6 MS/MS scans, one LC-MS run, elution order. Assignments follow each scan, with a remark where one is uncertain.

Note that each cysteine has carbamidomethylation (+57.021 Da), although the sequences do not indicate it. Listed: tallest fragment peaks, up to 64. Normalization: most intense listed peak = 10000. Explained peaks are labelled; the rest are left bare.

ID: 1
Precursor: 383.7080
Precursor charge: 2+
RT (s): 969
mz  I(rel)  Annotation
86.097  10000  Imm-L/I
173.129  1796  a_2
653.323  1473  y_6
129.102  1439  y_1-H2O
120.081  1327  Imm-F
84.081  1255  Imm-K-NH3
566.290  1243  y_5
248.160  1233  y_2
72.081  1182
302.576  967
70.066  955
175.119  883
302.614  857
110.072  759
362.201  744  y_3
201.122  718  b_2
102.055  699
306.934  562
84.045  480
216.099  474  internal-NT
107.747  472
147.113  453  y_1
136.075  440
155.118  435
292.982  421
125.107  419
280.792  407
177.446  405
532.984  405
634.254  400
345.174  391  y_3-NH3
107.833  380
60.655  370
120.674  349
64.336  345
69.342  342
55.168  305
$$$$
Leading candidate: LSGFNTK
Confidence: high
Lower-ranked matches: none in contention
Theoretical neutral mass: 765.4021 Da

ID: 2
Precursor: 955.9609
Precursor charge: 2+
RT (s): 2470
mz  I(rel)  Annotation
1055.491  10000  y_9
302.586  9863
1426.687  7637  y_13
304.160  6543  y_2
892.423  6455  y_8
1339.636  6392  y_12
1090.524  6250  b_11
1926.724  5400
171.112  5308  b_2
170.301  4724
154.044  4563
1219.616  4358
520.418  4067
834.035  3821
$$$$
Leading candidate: AVADQSNGLYATTVTDER
Confidence: fairly high
Lower-ranked matches: none in contention
Theoretical neutral mass: 1909.9017 Da

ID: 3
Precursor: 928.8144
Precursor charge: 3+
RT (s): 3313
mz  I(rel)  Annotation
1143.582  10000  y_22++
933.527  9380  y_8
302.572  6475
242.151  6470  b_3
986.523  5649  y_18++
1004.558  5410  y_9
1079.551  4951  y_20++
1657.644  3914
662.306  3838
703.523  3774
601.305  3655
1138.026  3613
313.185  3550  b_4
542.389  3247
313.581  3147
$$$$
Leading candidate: AAVAWGAGEPLSVEDVEVAPPKAHEVR
Confidence: fairly high
Lower-ranked matches: none in contention
Theoretical neutral mass: 2783.4242 Da

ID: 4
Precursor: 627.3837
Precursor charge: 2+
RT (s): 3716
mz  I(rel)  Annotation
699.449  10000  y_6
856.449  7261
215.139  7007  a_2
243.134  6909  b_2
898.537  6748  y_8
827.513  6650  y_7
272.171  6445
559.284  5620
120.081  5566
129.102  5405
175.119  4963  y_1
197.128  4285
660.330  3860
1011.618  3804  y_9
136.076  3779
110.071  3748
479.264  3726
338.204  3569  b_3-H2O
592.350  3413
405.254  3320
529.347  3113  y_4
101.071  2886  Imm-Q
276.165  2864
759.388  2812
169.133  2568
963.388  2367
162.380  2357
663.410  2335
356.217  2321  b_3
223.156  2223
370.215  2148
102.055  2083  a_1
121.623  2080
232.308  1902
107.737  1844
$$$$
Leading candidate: ELLAQGIILQR
Confidence: high
Lower-ranked matches: none in contention
Theoretical neutral mass: 1252.7503 Da
Likely interfering peptide: HLLDLVDDTPVTPGETR, 3+, precursor 626.66. Ions: y_2 at 276.165, b_4 at 479.264, y_5 at 559.284, y_6 at 660.330, y_8 at 856.449

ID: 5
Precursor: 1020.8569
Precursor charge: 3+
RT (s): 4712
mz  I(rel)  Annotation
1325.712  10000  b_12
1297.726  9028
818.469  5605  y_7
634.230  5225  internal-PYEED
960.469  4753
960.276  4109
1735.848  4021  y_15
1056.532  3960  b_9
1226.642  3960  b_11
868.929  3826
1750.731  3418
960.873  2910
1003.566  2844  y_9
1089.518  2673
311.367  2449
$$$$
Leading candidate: RPAEVFLNELGVPYEEDVANPNYVVVK
Confidence: low
Lower-ranked matches: none in contention

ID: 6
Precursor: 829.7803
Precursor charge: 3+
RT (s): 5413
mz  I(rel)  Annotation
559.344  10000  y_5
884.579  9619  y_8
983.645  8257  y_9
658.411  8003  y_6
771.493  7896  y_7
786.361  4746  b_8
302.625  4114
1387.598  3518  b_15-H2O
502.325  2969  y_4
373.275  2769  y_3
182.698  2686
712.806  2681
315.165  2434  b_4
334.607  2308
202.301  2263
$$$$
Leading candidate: AATAQDDITGDGTTSVVLLVGELLK
Confidence: fairly high
Lower-ranked matches: none in contention
Theoretical neutral mass: 2486.3116 Da

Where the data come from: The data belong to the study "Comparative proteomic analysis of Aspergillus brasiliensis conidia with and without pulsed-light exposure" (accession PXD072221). Sample from Aspergillus brasiliensis CBS 101740. Sample details: strain: CBS 101740; material: conidia; treatment: untreated control; dose: 0 J/cm2. Peptides were generated by digestion with trypsin. The spectra were recorded on Q Exactive HF.